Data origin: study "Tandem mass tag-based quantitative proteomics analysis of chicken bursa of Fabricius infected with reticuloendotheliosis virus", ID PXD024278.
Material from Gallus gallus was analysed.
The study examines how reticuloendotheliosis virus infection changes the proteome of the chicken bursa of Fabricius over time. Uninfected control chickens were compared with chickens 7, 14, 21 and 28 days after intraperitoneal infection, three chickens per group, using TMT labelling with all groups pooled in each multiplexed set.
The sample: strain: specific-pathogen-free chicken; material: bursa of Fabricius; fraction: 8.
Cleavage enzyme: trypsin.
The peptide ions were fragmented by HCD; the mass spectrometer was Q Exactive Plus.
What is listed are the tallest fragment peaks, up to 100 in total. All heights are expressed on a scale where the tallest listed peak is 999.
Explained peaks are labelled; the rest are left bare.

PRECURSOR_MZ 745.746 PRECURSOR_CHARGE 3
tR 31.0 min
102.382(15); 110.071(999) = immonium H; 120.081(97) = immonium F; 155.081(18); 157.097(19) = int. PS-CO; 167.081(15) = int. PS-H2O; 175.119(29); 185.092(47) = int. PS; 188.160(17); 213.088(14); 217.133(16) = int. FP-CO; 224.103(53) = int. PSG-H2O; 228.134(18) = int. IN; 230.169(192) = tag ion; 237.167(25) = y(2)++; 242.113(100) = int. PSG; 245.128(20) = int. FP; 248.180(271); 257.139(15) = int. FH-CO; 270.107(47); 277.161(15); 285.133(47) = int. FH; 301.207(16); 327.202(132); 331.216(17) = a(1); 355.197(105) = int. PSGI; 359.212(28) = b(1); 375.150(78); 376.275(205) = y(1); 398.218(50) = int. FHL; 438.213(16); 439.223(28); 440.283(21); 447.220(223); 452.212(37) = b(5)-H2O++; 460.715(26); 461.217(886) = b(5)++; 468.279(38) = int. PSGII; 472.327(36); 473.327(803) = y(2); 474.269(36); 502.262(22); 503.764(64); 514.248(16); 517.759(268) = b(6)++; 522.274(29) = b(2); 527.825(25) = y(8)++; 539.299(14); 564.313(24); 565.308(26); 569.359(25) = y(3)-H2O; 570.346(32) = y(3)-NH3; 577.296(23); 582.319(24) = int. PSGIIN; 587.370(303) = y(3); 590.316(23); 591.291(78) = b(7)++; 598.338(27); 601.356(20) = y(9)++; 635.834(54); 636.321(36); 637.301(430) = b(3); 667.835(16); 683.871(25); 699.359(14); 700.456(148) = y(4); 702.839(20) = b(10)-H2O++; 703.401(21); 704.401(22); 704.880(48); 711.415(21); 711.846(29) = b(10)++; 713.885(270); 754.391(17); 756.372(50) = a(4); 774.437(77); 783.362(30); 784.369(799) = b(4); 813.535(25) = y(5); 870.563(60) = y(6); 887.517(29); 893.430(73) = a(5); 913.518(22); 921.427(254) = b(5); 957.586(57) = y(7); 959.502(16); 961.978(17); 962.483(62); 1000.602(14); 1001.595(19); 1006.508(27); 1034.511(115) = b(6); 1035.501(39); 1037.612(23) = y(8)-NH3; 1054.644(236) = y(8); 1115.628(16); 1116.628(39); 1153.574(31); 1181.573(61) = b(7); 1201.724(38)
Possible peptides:
1. (+229.16)-EYDFHLFPSGIINPK(+229.16) (near certain, 99%)
PTMs: a TMT 6/10/11-plex tag on the N-terminus and a TMT 6/10/11-plex tag on K15
Share of listed intensity explained: 75%
Organism: Gallus gallus
Precursor neutral mass: 2234.216 Da